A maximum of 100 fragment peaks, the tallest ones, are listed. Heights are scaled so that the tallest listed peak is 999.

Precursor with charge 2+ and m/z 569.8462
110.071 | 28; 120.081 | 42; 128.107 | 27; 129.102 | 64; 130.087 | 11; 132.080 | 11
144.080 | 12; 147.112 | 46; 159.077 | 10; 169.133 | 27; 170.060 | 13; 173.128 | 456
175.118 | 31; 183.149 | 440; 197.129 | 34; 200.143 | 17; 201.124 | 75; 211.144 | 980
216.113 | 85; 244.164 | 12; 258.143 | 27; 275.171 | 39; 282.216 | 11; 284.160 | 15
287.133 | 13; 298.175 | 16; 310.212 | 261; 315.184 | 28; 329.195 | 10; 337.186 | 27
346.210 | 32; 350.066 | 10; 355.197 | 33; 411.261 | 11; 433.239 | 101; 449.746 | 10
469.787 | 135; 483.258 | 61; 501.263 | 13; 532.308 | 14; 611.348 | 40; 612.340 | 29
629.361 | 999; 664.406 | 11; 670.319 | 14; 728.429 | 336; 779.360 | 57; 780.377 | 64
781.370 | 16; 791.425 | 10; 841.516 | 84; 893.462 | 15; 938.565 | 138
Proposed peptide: SIPLVPVSAQK - 99%
Modifications: none | Chemical formula: C52H91N13O15 | Theoretical neutral mass: 1137.6758 Da | Bonds covered: 9 of 10 | Protein match: Mitochondrial import receptor subunit TOM34 (TOMM34, Q15785)
Ions assigned: 147.112 is y1 | 275.171 is y2 | 346.210 is y3 | 433.239 is y4 | 532.308 is y5 | 629.361 is y6 | 315.184 is y6^2+ | 728.429 is y7 | 841.516 is y8 | 938.565 is y9 | 469.787 is y9^2+ | 201.124 is b2 | 298.175 is b3 | 411.261 is b4 | 129.102 is y1-H2O | 130.087 is y1-NH3 | 258.143 is y2-NH3 | 611.348 is y6-H2O | 612.340 is y6-NH3 | 173.128 is a2 | 159.077 is SA internal | 169.133 is VP-CO internal | 183.149 is IP-CO internal | 197.129 is VP internal | 211.144 is IP internal | 284.160 is PVS internal | 287.133 is SAQ internal | 310.212 is PLV internal | 355.197 is PVSA internal | 483.258 is PVSAQ internal

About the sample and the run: The sample originates from Homo sapiens. Sample conditions: run type: fraction series; strain: MHCC97H; material: cells; health: hepatocellular carcinoma; method: Q Exactive, data-dependent LC-MS/MS. Ions fragmented via HCD.